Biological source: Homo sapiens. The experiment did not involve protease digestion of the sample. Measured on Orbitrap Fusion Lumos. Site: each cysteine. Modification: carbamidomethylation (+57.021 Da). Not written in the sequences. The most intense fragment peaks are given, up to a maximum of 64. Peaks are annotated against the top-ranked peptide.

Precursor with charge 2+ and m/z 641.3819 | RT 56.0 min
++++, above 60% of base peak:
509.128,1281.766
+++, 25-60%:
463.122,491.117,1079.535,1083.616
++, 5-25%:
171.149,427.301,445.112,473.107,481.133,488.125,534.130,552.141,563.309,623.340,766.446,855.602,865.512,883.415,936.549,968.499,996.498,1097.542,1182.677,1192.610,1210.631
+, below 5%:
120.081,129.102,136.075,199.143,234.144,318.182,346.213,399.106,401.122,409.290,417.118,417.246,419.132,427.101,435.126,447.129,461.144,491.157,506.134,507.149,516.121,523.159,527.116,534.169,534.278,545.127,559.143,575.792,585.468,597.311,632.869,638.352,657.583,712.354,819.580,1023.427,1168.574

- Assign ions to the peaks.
  120.081: imm(F), 129.102: y(1)-H2O, 136.075: imm(Y), 171.149: a(2), 199.143: b(2), 234.144: y(2), 346.213: b(3), 417.246: b(4), 632.869: prec-NH3++, 638.352: y(5), 766.446: y(6), 865.512: y(7), 936.549: y(8), 1083.616: y(9), 1182.677: y(10)

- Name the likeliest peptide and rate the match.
  VVFAVKQYISK
Confidence: almost certain